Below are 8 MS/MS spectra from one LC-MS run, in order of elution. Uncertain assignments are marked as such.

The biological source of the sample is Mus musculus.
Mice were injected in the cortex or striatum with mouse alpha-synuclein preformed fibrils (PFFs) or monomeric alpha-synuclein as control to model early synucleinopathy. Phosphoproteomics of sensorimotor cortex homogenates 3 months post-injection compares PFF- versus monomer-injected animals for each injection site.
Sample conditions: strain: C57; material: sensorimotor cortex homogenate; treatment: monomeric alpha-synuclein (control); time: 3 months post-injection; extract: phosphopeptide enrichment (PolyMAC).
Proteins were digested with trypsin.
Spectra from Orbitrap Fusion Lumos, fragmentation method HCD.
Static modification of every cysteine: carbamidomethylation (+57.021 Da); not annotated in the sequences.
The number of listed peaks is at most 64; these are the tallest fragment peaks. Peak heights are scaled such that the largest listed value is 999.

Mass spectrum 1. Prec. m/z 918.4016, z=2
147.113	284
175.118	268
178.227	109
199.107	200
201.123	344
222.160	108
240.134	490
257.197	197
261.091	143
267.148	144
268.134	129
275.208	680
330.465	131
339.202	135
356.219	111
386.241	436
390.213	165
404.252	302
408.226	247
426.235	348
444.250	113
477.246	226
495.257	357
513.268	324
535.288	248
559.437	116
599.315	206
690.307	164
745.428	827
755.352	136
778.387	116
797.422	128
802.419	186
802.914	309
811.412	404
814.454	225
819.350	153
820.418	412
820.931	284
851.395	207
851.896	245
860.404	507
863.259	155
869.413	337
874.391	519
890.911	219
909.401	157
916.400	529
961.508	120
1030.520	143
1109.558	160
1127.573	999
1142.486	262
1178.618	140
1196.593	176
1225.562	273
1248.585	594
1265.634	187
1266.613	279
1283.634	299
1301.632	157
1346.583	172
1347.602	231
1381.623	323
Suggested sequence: EVKSS[+79.9663]PSES[+79.9663]PLMEKK
Estimated probability: 0.75
Other contenders: EVKS[+79.9663]SPSES[+79.9663]PLMEKK (0.10); EVKSS[+79.9663]PS[+79.9663]ESPLMEKK (0.10)
Too few site-determining ions to place the modification firmly.
Protein: Sodium-dependent phosphate transporter 1 (Slc20a1, Q61609); Measured neutral mass: 1834.789 Da
What each peak is (top candidate): 147.113 (y_1+), 275.208 (y_2+), 404.252 (y_3+), 535.288 (y_4+), 745.428 (y_6+), 1225.562 (y_10+), 444.250 (b_4+), 257.197 (y_2-H2O+), 386.241 (y_3-H2O+), 814.454 (y_7-H3PO4+), 1030.520 (y_9-H3PO4+), 1127.573 (y_10-H3PO4+), 1381.623 (y_12-H3PO4+), 755.352 (y_13-H3PO4++), 339.202 (b_3-H2O+), 426.235 (b_4-H2O+), 513.268 (b_5-H3PO4+), 201.123 (a_2+), 869.413 (parent-H3PO4++), 909.401 (parent-H2O++)

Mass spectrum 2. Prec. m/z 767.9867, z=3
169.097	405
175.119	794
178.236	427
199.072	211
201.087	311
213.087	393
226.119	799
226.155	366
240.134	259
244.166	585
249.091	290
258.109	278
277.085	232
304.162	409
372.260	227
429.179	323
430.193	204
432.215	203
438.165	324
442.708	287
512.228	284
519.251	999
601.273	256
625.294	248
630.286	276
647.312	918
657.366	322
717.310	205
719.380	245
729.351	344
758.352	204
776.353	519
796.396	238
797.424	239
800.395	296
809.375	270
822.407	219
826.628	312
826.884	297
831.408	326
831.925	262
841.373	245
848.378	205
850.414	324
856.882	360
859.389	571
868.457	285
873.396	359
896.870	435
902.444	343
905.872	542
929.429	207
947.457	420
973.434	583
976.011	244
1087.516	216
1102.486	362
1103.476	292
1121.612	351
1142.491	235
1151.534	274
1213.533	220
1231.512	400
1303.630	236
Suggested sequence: [+42.0106]-MKPAMETAAEENT[+79.9663]EQSQER
Estimated probability: 0.60
Other contenders: [+42.0106]-MKPAMET[+79.9663]AAEENTEQSQER (0.40)
Too few site-determining ions to place the modification firmly.
Protein: Neuronal membrane glycoprotein M6-b (Gpm6b, P35803); Measured neutral mass: 2300.938 Da
What each peak is (top candidate): 175.119 (y_1+), 304.162 (y_2+), 432.215 (y_3+), 519.251 (y_4+), 647.312 (y_5+), 776.353 (y_6+), 601.273 (b_5+), 973.434 (b_9+), 1102.486 (b_10+), 1231.512 (b_11+), 630.286 (y_5-NH3+), 758.352 (y_6-H2O+), 859.389 (y_7-H3PO4+), 430.193 (y_7-H3PO4++), 442.708 (b_8-H2O++), 1213.533 (b_11-H2O+), 429.179 (internal PAME)

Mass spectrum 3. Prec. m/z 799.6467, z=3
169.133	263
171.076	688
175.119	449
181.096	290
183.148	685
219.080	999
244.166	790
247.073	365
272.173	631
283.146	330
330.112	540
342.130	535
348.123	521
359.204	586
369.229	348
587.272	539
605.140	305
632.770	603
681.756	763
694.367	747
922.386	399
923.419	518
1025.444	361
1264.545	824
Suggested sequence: DMTECSTPLPEDCS[+79.9663]PTHSPR
Estimated probability: 0.90
Protein: A-kinase anchor protein 13 (Akap13, E9Q394); Measured neutral mass: 2395.918 Da; Order not shown by the fragments: D1-M2, E4-L9, P10-S14, P15-H17
What each peak is: 175.119 (y_1+), 272.173 (y_2+), 359.204 (y_3+), 694.367 (y_6+), 681.756 (y_11++), 247.073 (b_2+), 348.123 (b_3+), 923.419 (y_8-H3PO4+), 1264.545 (y_11-H3PO4+), 632.770 (y_11-H3PO4++), 330.112 (b_3-H2O+), 219.080 (a_2+), 342.130 (internal PED)

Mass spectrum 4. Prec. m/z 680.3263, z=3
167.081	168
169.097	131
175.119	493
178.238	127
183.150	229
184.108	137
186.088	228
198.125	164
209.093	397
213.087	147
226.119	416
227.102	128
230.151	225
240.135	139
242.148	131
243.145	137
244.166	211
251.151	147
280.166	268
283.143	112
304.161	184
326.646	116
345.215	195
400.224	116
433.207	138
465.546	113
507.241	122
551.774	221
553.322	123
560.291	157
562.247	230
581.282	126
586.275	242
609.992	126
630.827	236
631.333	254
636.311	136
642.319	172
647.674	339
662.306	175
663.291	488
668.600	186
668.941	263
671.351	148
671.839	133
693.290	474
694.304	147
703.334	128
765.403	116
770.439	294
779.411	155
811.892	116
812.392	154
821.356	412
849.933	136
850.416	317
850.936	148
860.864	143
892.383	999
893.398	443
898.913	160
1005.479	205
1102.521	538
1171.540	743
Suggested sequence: NKGQLTKS[+79.9663]PLAQMEEER
Estimated probability: 0.95
Protein: Septin-7 (Septin7, O55131); Measured neutral mass: 2037.957 Da; Order not shown by the fragments: N1-K2, G3-K7
What each peak is: 175.119 (y_1+), 304.161 (y_2+), 433.207 (y_3+), 562.247 (y_4+), 693.290 (y_5+), 821.356 (y_6+), 892.383 (y_7+), 1005.479 (y_8+), 1102.521 (y_9+), 551.774 (y_9++), 898.913 (y_15++), 243.145 (b_2+), 770.439 (b_7+), 1171.540 (y_10-H3PO4+), 586.275 (y_10-H3PO4++), 849.933 (y_15-H3PO4++), 226.119 (b_2-NH3+), 283.143 (b_3-NH3+), 647.674 (parent-H3PO4+++), 186.088 (internal GQ), 230.151 (internal TK), 242.148 (internal QL)

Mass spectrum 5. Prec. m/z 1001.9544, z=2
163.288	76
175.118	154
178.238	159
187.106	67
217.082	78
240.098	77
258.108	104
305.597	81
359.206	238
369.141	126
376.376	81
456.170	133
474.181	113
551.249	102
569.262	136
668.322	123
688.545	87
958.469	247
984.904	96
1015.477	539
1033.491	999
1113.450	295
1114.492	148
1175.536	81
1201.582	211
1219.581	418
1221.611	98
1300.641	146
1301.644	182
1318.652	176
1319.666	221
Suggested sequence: TSSESIVSVPASSTSGS[+79.9663]PSR
Estimated probability: 0.40
Other contenders: TSSESIVSVPASSTS[+79.9663]GSPSR (0.10); TSSESIVSVPASS[+79.9663]TSGSPSR (0.10); TSS[+79.9663]ESIVSVPASSTSGSPSR (0.05)
Too few site-determining ions to place the modification firmly.
Measured neutral mass: 2001.894 Da
What each peak is (top candidate): 175.118 (y_1+), 359.206 (y_3+), 1113.450 (y_11+), 1015.477 (y_11-H3PO4+), 1201.582 (y_13-H3PO4+), 1300.641 (y_14-H3PO4+), 258.108 (b_3-H2O+), 474.181 (b_5-H2O+), 1301.644 (y_14-H3PO4+ 13C)

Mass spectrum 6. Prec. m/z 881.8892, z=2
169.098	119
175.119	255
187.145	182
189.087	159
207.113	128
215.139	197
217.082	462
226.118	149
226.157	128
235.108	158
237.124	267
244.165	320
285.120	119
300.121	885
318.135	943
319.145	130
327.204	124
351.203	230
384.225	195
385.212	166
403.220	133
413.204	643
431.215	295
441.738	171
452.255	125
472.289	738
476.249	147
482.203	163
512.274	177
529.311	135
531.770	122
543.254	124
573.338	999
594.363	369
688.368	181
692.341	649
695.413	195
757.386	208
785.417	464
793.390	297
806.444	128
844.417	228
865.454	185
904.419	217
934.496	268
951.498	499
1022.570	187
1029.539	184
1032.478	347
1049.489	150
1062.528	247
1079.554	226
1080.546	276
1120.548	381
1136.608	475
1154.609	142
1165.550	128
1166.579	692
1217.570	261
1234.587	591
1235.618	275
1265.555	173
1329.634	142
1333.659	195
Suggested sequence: FSTYSQS[+79.9663]PPDTPSLR
Estimated probability: 0.98
Protein: Rho family-interacting cell polarization regulator 1 (Ripor1, Q68FE6); Measured neutral mass: 1761.764 Da; Order not shown by the fragments: F1-S2, T3-S7, P12-L14
What each peak is: 175.119 (y_1+), 472.289 (y_4+), 573.338 (y_5+), 688.368 (y_6+), 785.417 (y_7+), 441.738 (y_8++), 235.108 (b_2+), 951.498 (y_9-H3PO4+), 476.249 (y_9-H3PO4++), 1079.554 (y_10-H3PO4+), 1166.579 (y_11-H3PO4+), 1329.634 (y_12-H3PO4+), 207.113 (a_2+)

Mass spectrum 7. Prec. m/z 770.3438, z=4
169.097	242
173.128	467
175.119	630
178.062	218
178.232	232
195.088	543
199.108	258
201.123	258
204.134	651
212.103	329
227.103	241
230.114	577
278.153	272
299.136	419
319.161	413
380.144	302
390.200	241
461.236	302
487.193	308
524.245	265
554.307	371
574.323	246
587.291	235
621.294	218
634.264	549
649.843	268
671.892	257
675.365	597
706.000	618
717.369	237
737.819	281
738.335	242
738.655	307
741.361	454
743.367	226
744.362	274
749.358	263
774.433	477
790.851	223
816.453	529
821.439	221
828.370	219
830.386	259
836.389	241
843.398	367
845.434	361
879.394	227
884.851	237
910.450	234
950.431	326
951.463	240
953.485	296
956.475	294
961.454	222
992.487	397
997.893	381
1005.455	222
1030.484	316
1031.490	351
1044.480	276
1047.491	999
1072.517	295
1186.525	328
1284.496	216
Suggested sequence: TGTWS[+79.9663]PERGPPIDMPNSQPNSQSVEMR
Estimated probability: 0.60
Other contenders: T[+79.9663]GTWSPERGPPIDMPNSQPNSQSVEMR (0.15); TGT[+79.9663]WSPERGPPIDMPNSQPNSQSVEMR (0.15)
Too few site-determining ions to place the modification firmly.
Measured neutral mass: 3077.346 Da
What each peak is (top candidate): 175.119 (y_1+), 621.294 (y_5+), 749.358 (y_6+), 836.389 (y_7+), 950.431 (y_8+), 1047.491 (y_9+), 524.245 (y_9++), 737.819 (b_13++), 1005.455 (y_18-NH3++)

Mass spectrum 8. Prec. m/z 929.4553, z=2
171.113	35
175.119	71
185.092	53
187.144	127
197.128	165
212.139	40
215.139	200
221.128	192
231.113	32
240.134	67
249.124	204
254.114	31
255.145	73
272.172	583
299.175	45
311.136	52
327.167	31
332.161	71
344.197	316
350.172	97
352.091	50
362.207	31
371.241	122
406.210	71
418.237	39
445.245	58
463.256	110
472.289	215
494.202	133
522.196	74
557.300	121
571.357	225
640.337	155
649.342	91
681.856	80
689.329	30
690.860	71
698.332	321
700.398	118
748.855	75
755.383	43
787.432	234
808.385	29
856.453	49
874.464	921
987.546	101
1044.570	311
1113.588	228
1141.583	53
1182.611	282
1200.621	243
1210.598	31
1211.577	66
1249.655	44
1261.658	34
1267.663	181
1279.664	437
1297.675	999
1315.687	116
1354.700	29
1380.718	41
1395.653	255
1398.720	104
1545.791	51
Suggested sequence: ITFTPSS[+79.9663]GISSEVTVPR
Estimated probability: 0.99
Protein: Tenascin-R (Tnr, Q8BYI9); Measured neutral mass: 1856.896 Da; Order not shown by the fragments: I1-T2, P5-S6
What each peak is: 175.119 (y_1+), 272.172 (y_2+), 371.241 (y_3+), 472.289 (y_4+), 571.357 (y_5+), 700.398 (y_6+), 787.432 (y_7+), 874.464 (y_8+), 987.546 (y_9+), 1044.570 (y_10+), 1211.577 (y_11+), 1395.653 (y_13+), 698.332 (y_13++), 748.855 (y_14++), 215.139 (b_2+), 362.207 (b_3+), 463.256 (b_4+), 255.145 (y_2-NH3+), 856.453 (y_8-H2O+), 1113.588 (y_11-H3PO4+), 557.300 (y_11-H3PO4++), 1200.621 (y_12-H3PO4+), 1297.675 (y_13-H3PO4+), 649.342 (y_13-H3PO4++), 689.329 (y_13-H2O++), 1398.720 (y_14-H3PO4+), 1545.791 (y_15-H3PO4+), 197.128 (b_2-H2O+), 344.197 (b_3-H2O+), 445.245 (b_4-H2O+), 187.144 (a_2+), 171.113 (internal GI), 185.092 (internal PS), 221.128 (internal TF-CO), 231.113 (internal TF-H2O), 249.124 (internal TF), 332.161 (internal TFT-H2O), 350.172 (internal TFT), 352.091 (internal PSS[+79.9663]), 522.196 (internal PSS[+79.9663]GI)